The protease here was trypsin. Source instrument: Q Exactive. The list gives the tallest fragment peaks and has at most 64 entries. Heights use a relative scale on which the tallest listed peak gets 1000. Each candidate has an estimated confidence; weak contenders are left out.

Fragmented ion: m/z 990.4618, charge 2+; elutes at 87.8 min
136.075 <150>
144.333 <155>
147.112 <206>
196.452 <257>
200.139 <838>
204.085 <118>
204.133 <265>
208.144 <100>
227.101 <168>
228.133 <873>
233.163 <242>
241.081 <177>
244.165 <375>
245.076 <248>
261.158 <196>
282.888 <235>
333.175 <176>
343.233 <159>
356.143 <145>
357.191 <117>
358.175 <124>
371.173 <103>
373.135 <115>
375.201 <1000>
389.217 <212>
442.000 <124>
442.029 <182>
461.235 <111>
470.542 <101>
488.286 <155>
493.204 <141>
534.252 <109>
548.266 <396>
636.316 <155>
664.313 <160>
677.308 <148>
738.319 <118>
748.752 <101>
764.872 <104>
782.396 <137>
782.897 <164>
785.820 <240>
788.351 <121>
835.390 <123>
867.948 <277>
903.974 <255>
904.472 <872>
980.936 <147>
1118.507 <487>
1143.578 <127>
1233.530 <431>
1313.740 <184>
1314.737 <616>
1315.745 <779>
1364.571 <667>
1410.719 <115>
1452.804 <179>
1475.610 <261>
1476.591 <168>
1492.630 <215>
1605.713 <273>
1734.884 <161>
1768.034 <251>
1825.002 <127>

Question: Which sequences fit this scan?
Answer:
* NIFLQMDGQQQESQEGK (99%)

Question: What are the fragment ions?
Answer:
- 147.11: y1
- 200.14: a2
- 204.13: y2
- 228.13: b2
- 233.16: IF-CO internal
- 261.16: IF internal
- 333.18: y3
- 357.19: b3-H2O
- 358.18: b3-NH3
- 375.20: b3
- 389.22: FLQ internal
- 461.24: y4
- 488.29: b4
- 548.27: y5
- 677.31: y6
- 1118.51: y10
- 1233.53: y11
- 1364.57: y12
- 1475.61: y13-NH3
- 1492.63: y13
- 1605.71: y14

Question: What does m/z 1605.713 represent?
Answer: m/z 1605.713 is assigned as y14, that is, the last 14 residues (LQMDGQQQESQEGK), charge 1+.